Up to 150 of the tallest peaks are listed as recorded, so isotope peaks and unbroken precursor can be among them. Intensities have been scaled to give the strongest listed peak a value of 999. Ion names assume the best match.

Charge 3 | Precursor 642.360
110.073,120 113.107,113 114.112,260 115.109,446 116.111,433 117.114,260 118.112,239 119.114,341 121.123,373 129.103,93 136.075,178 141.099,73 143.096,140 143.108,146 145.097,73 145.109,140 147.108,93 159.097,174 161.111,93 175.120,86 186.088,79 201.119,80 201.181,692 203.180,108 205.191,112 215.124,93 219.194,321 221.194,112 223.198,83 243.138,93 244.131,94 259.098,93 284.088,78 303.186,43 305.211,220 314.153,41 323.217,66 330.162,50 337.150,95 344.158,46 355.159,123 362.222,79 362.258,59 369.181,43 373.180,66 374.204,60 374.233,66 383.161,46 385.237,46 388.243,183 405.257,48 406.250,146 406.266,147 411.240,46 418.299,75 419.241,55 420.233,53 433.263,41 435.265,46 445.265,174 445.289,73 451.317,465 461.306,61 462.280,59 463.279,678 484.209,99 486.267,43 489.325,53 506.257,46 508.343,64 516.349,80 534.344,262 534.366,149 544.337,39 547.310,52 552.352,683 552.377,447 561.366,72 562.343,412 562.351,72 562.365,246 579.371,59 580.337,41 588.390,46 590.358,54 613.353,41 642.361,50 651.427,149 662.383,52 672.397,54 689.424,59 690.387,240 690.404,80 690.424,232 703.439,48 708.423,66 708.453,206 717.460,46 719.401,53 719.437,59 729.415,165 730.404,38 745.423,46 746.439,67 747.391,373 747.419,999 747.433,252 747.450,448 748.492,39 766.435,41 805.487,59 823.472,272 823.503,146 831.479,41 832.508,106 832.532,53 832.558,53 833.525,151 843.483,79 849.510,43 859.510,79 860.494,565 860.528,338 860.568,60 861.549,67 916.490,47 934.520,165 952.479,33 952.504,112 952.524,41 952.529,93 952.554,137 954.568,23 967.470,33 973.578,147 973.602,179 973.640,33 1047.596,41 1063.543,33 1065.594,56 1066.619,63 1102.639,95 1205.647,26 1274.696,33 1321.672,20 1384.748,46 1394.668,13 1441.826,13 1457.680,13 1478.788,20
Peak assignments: 451.317 is y1; 552.377 is y2; 651.427 is y3; 708.453 is y4; 823.472 is y5; 952.529 is y6; 1065.594 is y7; 406.266 is b1; 463.279 is b2; 562.351 is b3; 690.404 is b4; 747.433 is b5; 860.528 is b6; 973.602 is b7; 1102.639 is b8; 1274.696 is b10; 690.424 is y4-H2O; 805.487 is y5-H2O; 934.520 is y6-H2O; 1047.596 is y7-H2O; 445.265 is b2-H2O; 544.337 is b3-H2O; 672.397 is b4-H2O; 729.415 is b5-H2O; 730.404 is b5-NH3; 843.483 is b6-NH3; 534.366 is a3; 719.437 is a5; 832.508 is a6; 305.211 is tag ion; 113.107 is reporter ion; 114.112 is reporter ion; 115.109 is reporter ion; 116.111 is reporter ion; 117.114 is reporter ion; 118.112 is reporter ion; 119.114 is reporter ion; 121.123 is reporter ion
Interpretation: [iTRAQ8plex]-TGVQGLIEN[Deamidated]GVTK[iTRAQ8plex], probability 0.99
Mods: an iTRAQ 8-plex tag on the N-terminus, deamidation on N9 and an iTRAQ 8-plex tag on K13 | Chemical formula: C70[13C]14H145N21[15N]2O27 | Theoretical neutral mass: 1924.1091 Da | Explained intensity: 38% | Cleavages seen: 12 of 12 | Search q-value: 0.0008 | Stretches of unproven order: none

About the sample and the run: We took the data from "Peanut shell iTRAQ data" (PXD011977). The sample was taken from Arachis hypogaea. Sample conditions: run type: fraction series; material: shell; extract: high-pH reversed-phase peptide fraction; itraq channels: mixed treatment conditions. Protease for the digest: trypsin. Measured on TripleTOF 5600.